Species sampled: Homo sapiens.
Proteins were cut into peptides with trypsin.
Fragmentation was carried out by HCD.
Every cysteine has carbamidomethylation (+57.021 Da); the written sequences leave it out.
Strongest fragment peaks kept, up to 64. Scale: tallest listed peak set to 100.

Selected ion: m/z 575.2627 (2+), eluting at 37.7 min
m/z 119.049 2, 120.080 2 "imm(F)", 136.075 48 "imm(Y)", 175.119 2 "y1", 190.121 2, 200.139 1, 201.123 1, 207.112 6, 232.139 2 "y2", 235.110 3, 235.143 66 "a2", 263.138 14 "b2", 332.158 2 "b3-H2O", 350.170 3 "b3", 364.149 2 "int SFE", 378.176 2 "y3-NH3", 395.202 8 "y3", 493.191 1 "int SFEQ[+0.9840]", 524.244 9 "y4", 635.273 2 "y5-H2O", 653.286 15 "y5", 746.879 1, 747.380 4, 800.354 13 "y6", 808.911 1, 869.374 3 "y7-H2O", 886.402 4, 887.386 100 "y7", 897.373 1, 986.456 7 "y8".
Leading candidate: YVSFEQ[+0.9840]YGR (prob. 0.99)
PTMs: deamidation on Q6; Elemental formula: C53H72N12O17; Mass error: -2.6 ppm; Intensity explained: 92%; Protein's organism: Homo sapiens